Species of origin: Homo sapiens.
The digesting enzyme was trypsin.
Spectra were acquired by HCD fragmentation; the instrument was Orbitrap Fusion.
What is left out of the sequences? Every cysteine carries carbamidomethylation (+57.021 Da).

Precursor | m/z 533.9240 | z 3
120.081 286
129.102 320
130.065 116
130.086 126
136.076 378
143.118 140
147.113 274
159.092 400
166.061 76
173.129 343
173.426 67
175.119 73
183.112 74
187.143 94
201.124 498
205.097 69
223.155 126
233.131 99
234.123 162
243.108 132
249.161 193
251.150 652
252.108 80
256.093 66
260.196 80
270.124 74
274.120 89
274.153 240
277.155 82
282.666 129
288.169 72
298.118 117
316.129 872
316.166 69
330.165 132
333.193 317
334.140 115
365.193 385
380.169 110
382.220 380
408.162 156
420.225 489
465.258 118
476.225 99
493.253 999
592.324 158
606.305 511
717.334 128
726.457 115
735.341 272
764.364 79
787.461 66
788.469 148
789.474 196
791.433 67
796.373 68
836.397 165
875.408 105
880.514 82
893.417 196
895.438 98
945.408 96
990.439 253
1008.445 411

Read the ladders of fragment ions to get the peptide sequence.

Precursor: m/z 533.9240; charge: 3+; neutral mass: 1598.750 Da.

y ladder, read from the C-terminal end, beginning with water plus a proton (19.018):
y1 147.113: +128.095 = K
y2 333.193: +186.080 = W
y3 420.225: +87.032 = S
y4 606.305: +186.080 = W
y5 735.341: +129.036 = E
y6 836.397: +101.056 = T
y7 893.417: +57.020 = G
y8 1008.445: +115.028 = a mass that would fit D
Step from the last y ion to MH+: 591.31 = unidentified residues

b ions: N-terminus first, starting mass one proton (1.007):
b2 251.150: +250.143 = a gap that fits H + L/I (order open)
b3 365.193: +114.043 = N
b4 493.253: +128.060 = Q
b5 592.324: +99.071 = V
b7 764.364: +172.040 = a gap that fits D + G (order open)

What the steps support is [250.143]NQV[115.028]GTEWSWK; they leave the rest open.

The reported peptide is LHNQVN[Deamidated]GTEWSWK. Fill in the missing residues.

The gap of 250.143 is LH, calculated 250.143.
The gap of 115.028 is N[Deamidated], calculated 115.027.
Total: 1598.748 Da calculated, 1598.750 Da from the precursor.

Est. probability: 0.99
Peak annotations: {"129.102": "y1-H2O", "130.086": "y1-NH3", "147.113": "y1", "159.092": "imm W", "223.155": "a2", "243.108": "internal-NQ", "251.150": "b2", "252.108": "internal-HN", "274.120": "internal-WS", "298.118": "internal-EW-H2O", "316.129": "internal-EW", "316.166": "y2-NH3", "333.193": "y2", "365.193": "b3", "380.169": "internal-HNQ", "420.225": "y3", "465.258": "a4", "476.225": "b4-NH3", "493.253": "b4", "592.324": "b5", "606.305": "y4", "717.334": "y5-H2O", "735.341": "y5", "764.364": "b7", "836.397": "y6", "875.408": "y7-H2O", "893.417": "y7", "990.439": "y8-H2O", "1008.445": "y8"}